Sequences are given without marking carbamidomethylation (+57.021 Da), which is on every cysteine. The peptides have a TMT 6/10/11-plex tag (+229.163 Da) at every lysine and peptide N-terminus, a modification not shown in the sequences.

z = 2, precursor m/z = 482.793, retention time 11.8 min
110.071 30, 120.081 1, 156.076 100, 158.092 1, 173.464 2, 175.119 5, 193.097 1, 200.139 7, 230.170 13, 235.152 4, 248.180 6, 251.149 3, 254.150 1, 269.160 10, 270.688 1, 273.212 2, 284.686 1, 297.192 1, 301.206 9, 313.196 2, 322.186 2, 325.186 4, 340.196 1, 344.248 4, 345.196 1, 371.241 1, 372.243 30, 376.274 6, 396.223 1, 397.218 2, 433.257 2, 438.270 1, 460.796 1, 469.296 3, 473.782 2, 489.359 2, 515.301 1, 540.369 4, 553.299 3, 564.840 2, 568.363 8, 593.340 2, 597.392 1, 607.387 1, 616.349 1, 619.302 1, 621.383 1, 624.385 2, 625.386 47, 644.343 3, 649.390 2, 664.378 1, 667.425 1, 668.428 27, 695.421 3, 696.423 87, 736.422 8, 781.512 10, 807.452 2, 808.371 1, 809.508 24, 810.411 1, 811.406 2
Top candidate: AAPVGAIH, probability 99%
PTMs: only the fixed ones
Elemental formula: C41[13C]4H74N11[15N]O11
Calculated mass: 963.5705 Da
Backbone bonds with an ion: 7 of 7
Taxon: Chaetomium thermophilum
Fragment annotation: [(156.076, "y1"), (696.423, "b6"), (625.386, "b5"), (110.071, "H immonium"), (372.243, "b2"), (668.428, "a6"), (809.508, "b7"), (230.170, "tag ion"), (781.512, "a7"), (269.160, "y2"), (301.206, "b1"), (568.363, "b4"), (325.186, "int. APVG"), (540.369, "a4"), (344.248, "a2"), (251.149, "y2-H2O"), (469.296, "b3"), (397.218, "y4"), (273.212, "a1"), (322.186, "y3-H2O"), (593.340, "y6"), (473.782, "p-H2O²⁺"), (438.270, "int. PVGAI"), (340.196, "y3"), (664.378, "y7"), (597.392, "a5"), (254.150, "int. PVG")]

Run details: This sample is of Thermochaetoides thermophila origin. Conditions of this sample: strain: CGMCC 3.17990; material: mycelium; medium: CCM medium; time: 3 days growth; temperature: 30, 50 and 55 °C mixed in one TMT set; fraction: 2. The digesting enzyme was trypsin. For these measurements the instrument was Q Exactive Plus and fragmentation was done by HCD.